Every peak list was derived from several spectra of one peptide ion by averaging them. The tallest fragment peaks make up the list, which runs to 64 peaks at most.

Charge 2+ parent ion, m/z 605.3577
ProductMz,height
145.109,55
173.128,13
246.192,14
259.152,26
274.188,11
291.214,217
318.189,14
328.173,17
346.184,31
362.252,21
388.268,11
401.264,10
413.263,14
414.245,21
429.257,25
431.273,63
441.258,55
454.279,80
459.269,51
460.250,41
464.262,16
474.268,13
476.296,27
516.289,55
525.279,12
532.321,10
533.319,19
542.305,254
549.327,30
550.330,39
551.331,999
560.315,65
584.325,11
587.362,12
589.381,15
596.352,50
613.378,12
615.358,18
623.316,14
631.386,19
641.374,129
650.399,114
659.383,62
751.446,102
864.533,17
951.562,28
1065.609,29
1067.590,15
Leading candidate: [iTRAQ4plex]-NSITVPYK[iTRAQ4plex] (secure)
Mods: an iTRAQ 4-plex tag on the N-terminus and an iTRAQ 4-plex tag on K8
Monoisotopic mass: 1208.7009 Da
Backbone bonds with an ion: 7 of 7
Order not fixed by the main ion series: none
Fragment assignments:
291.214: y1
454.279: y2
551.331: y3
650.399: y4
751.446: y5
864.533: y6
951.562: y7
259.152: b1
346.184: b2
459.269: b3
560.315: b4
659.383: b5
274.188: y1-NH3
533.319: y3-H2O
328.173: b2-H2O
441.258: b3-H2O
542.305: b4-H2O
641.374: b5-H2O
318.189: a2
431.273: a3
532.321: a4
631.386: a5
596.352: precursor-H2O^2
145.109: cleaved tag

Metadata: Source organism: Plasmodium falciparum. Note that fragmentation was by HCD.